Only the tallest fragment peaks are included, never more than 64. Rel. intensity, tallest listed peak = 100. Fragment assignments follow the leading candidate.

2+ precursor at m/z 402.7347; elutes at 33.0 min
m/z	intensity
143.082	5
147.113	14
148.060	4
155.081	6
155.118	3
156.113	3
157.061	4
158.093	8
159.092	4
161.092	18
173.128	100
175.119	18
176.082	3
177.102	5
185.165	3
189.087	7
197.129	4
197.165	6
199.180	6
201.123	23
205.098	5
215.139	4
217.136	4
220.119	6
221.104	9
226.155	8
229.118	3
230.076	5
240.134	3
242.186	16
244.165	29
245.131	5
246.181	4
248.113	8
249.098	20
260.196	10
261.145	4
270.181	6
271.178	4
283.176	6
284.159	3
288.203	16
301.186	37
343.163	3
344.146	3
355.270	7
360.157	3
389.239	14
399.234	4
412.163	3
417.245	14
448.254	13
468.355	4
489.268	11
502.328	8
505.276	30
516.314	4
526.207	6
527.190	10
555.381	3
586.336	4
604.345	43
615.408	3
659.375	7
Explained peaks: 147.113 y1; 244.165 y2; 301.186 y3; 448.254 y4; 505.276 y5; 604.345 y6; 201.123 b2; 226.155 y2-H2O; 283.176 y3-H2O; 284.159 y3-NH3; 173.128 a2; 155.081 int. GP; 177.102 int. GF-CO; 205.098 int. GF; 270.181 int. LVG
Hits: {"SLVGFGPK": "99%"}
Modifications: none | Chemical formula: C38H61N9O10 | Precursor error: +0.9 ppm | Neutral mass: 803.455 Da | Peptide ends: one end was not made by the enzyme

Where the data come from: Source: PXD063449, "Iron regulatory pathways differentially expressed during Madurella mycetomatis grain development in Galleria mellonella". Biological source: Madurella mycetomatis. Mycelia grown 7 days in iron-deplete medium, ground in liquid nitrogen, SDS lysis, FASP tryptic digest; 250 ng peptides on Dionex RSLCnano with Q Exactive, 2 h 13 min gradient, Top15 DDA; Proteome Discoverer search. Sample conditions: strain: MM55; material: mycelia; treatment: iron limitation; time: 7 days; medium: iron-deplete yeast nitrogen base with glucose and glutamine, pH 6.5; extract: SDS lysate, FASP tryptic digest. Protease: trypsin. Instrument and fragmentation method: Q Exactive, HCD.